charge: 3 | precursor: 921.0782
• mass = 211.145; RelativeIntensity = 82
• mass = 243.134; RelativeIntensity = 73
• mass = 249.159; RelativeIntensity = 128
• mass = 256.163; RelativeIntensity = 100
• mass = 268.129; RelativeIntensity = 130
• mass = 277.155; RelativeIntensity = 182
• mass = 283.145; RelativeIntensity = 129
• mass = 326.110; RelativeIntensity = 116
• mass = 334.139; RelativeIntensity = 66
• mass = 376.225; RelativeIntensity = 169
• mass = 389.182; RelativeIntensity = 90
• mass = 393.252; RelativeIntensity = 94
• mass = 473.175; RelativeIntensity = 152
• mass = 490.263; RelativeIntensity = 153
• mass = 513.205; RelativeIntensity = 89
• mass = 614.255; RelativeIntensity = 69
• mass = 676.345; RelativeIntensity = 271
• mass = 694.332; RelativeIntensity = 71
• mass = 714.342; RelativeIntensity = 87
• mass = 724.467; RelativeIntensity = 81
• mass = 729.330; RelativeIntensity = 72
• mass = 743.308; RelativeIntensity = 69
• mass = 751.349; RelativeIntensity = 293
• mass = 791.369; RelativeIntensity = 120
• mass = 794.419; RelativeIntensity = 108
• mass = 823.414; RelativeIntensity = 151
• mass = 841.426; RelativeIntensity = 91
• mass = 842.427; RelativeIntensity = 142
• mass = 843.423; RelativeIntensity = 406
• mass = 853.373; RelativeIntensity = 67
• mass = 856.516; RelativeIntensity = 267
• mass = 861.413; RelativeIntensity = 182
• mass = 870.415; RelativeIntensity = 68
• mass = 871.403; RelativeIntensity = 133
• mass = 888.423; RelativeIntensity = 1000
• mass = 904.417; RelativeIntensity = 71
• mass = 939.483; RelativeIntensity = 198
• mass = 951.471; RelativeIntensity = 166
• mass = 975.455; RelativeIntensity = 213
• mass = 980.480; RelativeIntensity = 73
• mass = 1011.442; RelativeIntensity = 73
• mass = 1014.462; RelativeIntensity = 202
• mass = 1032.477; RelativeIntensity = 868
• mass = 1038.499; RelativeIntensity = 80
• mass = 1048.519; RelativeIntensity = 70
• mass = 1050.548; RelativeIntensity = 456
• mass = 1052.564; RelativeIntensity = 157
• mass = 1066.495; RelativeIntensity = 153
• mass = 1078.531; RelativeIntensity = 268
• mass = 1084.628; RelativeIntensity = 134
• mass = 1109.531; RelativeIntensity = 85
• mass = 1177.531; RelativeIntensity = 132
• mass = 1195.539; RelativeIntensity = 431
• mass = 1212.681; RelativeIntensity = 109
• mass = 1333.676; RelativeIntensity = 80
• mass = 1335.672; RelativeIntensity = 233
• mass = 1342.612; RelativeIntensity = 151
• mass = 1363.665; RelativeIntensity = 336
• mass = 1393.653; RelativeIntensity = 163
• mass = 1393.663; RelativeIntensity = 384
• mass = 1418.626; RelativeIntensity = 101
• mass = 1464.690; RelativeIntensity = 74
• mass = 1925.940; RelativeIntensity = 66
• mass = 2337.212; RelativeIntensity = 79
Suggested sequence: AALESGANFWNAGEFYGSPDWNTQK at M+1
Chance of being right: 0.55
Other candidates: AALESGANFWN[Deamidated]AGEFYGSPDWNTQK - 0.30
Neutral mass: 2760.213 Da (M+1 peak)
Annotated peaks under the best match:
• mass = 211.145; RelativeIntensity = 82; annotation = none
• mass = 243.134; RelativeIntensity = 73; annotation = none
• mass = 249.159; RelativeIntensity = 128; annotation = none
• mass = 256.163; RelativeIntensity = 100; annotation = b3
• mass = 268.129; RelativeIntensity = 130; annotation = none
• mass = 277.155; RelativeIntensity = 182; annotation = none
• mass = 283.145; RelativeIntensity = 129; annotation = none
• mass = 326.110; RelativeIntensity = 116; annotation = none
• mass = 334.139; RelativeIntensity = 66; annotation = internal GEF
• mass = 376.225; RelativeIntensity = 169; annotation = none
• mass = 389.182; RelativeIntensity = 90; annotation = none
• mass = 393.252; RelativeIntensity = 94; annotation = none
• mass = 473.175; RelativeIntensity = 152; annotation = none
• mass = 490.263; RelativeIntensity = 153; annotation = y4
• mass = 513.205; RelativeIntensity = 89; annotation = none
• mass = 614.255; RelativeIntensity = 69; annotation = internal PDWNT
• mass = 676.345; RelativeIntensity = 271; annotation = y5
• mass = 694.332; RelativeIntensity = 71; annotation = none
• mass = 714.342; RelativeIntensity = 87; annotation = b8
• mass = 724.467; RelativeIntensity = 81; annotation = none
• mass = 729.330; RelativeIntensity = 72; annotation = none
• mass = 743.308; RelativeIntensity = 69; annotation = none
• mass = 751.349; RelativeIntensity = 293; annotation = none
• mass = 791.369; RelativeIntensity = 120; annotation = y6
• mass = 794.419; RelativeIntensity = 108; annotation = none
• mass = 823.414; RelativeIntensity = 151; annotation = none
• mass = 841.426; RelativeIntensity = 91; annotation = none
• mass = 842.427; RelativeIntensity = 142; annotation = none
• mass = 843.423; RelativeIntensity = 406; annotation = none
• mass = 853.373; RelativeIntensity = 67; annotation = none
• mass = 856.516; RelativeIntensity = 267; annotation = none
• mass = 861.413; RelativeIntensity = 182; annotation = b9
• mass = 870.415; RelativeIntensity = 68; annotation = y7-18
• mass = 871.403; RelativeIntensity = 133; annotation = y7-17
• mass = 888.423; RelativeIntensity = 1000; annotation = y7
• mass = 904.417; RelativeIntensity = 71; annotation = none
• mass = 939.483; RelativeIntensity = 198; annotation = none
• mass = 951.471; RelativeIntensity = 166; annotation = none
• mass = 975.455; RelativeIntensity = 213; annotation = y8
• mass = 980.480; RelativeIntensity = 73; annotation = none
• mass = 1011.442; RelativeIntensity = 73; annotation = none
• mass = 1014.462; RelativeIntensity = 202; annotation = y9-18
• mass = 1032.477; RelativeIntensity = 868; annotation = y9
• mass = 1038.499; RelativeIntensity = 80; annotation = none
• mass = 1048.519; RelativeIntensity = 70; annotation = none
• mass = 1050.548; RelativeIntensity = 456; annotation = none
• mass = 1052.564; RelativeIntensity = 157; annotation = none
• mass = 1066.495; RelativeIntensity = 153; annotation = none
• mass = 1078.531; RelativeIntensity = 268; annotation = none
• mass = 1084.628; RelativeIntensity = 134; annotation = none
• mass = 1109.531; RelativeIntensity = 85; annotation = none
• mass = 1177.531; RelativeIntensity = 132; annotation = y10-18
• mass = 1195.539; RelativeIntensity = 431; annotation = y10
• mass = 1212.681; RelativeIntensity = 109; annotation = none
• mass = 1333.676; RelativeIntensity = 80; annotation = none
• mass = 1335.672; RelativeIntensity = 233; annotation = none
• mass = 1342.612; RelativeIntensity = 151; annotation = y11
• mass = 1363.665; RelativeIntensity = 336; annotation = none
• mass = 1393.653; RelativeIntensity = 163; annotation = none
• mass = 1393.663; RelativeIntensity = 384; annotation = none
• mass = 1418.626; RelativeIntensity = 101; annotation = b14
• mass = 1464.690; RelativeIntensity = 74; annotation = none
• mass = 1925.940; RelativeIntensity = 66; annotation = none
• mass = 2337.212; RelativeIntensity = 79; annotation = none

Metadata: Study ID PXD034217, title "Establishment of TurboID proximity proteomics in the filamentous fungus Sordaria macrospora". The sample originates from Sordaria macrospora. Conditions of this sample: material: mycelium; medium: Sordaria Westergaard's medium with 50 nM biotin and 40 mg/L arginine; time: 4 days growth; treatment: biotin boost 10 µM, 30 min; extract: biotin affinity purification (Strep-Tactin). Proteins were digested with trypsin. The instrument was Q Exactive HF. Fragments with a clear isotope pattern were recalculated as singly charged ions.